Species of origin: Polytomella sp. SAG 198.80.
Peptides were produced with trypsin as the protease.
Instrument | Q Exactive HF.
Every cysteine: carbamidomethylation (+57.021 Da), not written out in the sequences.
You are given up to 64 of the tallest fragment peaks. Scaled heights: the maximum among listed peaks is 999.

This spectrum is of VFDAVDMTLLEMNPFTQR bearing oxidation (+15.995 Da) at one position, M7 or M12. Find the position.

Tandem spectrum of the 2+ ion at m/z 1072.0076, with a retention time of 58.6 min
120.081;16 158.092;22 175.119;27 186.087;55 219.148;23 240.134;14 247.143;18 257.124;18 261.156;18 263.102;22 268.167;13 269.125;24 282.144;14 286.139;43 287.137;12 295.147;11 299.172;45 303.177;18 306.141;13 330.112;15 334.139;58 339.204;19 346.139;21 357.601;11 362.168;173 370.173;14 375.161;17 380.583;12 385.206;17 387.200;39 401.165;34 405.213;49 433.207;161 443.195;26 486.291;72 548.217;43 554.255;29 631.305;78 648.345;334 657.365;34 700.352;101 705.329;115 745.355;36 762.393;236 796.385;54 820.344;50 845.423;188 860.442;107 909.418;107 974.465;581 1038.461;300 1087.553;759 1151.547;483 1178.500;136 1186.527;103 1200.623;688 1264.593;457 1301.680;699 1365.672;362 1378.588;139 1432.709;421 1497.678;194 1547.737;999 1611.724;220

Result: site M12, VFDAVDMTLLEM[+15.9949]NPFTQR. What is seen for y8 at 1038.461, y9 at 1151.547 and y11 at 1365.672 fits M12 and does not fit M7.

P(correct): 99%
Peak identities: 175.119 (y1); 303.177 (y2); 648.345 (y5); 762.393 (y6); 909.418 (y7); 1038.461 (y8); 1151.547 (y9); 1365.672 (y11); 1611.724 (y13); 247.143 (b2); 362.168 (b3); 433.207 (b4); 158.092 (y1-NH3); 387.200 (y3-NH3); 745.355 (y6-NH3); 845.423 (y7-CH4SO); 1301.680 (y11-CH4SO); 1547.737 (y13-CH4SO); 974.465 (b9-H2O); 1087.553 (b10-H2O); 219.148 (a2); 405.213 (a4); 263.102 (internal FD); 286.139 (internal DAV); 334.139 (internal FDA); 346.139 (internal VDM); 401.165 (internal DAVD); 120.081 (immonium F)